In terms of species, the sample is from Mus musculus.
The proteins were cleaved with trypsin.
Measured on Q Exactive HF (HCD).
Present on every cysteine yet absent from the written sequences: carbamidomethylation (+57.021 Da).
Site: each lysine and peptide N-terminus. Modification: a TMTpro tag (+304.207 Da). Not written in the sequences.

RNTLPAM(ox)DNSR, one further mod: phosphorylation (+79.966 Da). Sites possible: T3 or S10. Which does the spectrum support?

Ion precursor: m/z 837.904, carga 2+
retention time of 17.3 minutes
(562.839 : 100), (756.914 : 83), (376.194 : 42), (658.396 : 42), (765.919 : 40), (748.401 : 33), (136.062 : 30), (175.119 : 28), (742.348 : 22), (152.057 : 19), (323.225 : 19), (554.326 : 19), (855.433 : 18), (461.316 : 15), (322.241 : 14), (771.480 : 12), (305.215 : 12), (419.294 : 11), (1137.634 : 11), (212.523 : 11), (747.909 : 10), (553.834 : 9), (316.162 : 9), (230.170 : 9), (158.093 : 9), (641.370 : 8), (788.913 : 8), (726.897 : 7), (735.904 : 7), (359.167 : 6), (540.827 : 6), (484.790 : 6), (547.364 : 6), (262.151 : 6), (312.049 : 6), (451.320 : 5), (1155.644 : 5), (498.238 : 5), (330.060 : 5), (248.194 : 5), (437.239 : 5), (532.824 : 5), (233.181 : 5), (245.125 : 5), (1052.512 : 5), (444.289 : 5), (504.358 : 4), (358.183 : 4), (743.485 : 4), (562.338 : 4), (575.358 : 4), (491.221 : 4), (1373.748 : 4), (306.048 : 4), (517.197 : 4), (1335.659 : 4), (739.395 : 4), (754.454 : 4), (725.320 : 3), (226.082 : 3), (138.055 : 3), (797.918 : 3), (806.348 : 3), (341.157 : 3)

y2 at 262.151, y3 at 376.194 and y4 at 491.221: consistent with T3, not with S10. It sits on T3: RNT(ph)LPAM(ox)DNSR.

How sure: almost certain
Explained peaks:
y1-NH3: 158.093
y1: 175.119
y2-NH3: 245.125
y2: 262.151
whole tag: 305.215
y3-H2O: 358.183
y3-NH3: 359.167
y3: 376.194
b1: 461.316
y4: 491.221
a2: 547.364
b2: 575.358
b3-H3PO4: 658.396
y7-CH4SO: 742.348
b4-H3PO4: 771.480
precursor-H3PO4++: 788.913
y7: 806.348
y8-CH4SO: 855.433